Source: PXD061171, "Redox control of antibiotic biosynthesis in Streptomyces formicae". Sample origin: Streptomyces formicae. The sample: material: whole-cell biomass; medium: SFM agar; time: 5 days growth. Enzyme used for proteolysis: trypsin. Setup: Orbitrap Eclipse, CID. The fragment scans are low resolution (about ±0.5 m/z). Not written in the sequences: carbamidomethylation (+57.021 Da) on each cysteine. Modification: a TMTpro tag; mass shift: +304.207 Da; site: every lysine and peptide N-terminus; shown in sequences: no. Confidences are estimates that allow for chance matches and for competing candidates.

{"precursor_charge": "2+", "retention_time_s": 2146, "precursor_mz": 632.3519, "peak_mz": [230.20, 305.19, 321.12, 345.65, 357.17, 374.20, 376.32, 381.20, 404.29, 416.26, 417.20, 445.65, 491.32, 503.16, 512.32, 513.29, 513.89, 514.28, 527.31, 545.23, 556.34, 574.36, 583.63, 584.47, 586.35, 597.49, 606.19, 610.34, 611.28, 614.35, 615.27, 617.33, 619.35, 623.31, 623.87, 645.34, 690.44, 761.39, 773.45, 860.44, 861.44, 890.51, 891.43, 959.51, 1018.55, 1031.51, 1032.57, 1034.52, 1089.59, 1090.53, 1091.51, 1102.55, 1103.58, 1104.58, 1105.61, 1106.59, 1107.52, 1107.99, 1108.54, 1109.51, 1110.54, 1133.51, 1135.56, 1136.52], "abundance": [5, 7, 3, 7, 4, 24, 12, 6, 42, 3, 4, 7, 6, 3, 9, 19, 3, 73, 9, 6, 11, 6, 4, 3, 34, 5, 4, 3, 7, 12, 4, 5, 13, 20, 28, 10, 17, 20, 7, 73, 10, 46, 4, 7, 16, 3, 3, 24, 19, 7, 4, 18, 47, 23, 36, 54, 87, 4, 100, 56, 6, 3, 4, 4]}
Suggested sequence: VSQAAEQAR (prob. 99%)
Mods: only the fixed ones; Formula: C46[13C]7H91N15[15N]2O18; Calculated mass: 1262.6904 Da; Explained intensity: 33%; Cleavages seen: 8 of 8; Species: Streptomyces formicae; Measured neutral mass: 1262.689 Da; Order not shown by the fragments: none
Fragment ions:
860.44 y_8
890.51 b_6
404.29 b_1
374.20 y_3
623.31 p-H2O++
761.39 b_5
1089.59 b_8
690.44 b_4
1018.55 b_7
619.35 b_3
376.32 a_1
556.34 y_5-H2O
645.34 y_6
861.44 y_8 M+1
773.45 y_7
1090.53 b_8 M+1
574.36 y_5
491.32 b_2
357.17 y_3-NH3
891.43 b_6 M+1
503.16 y_4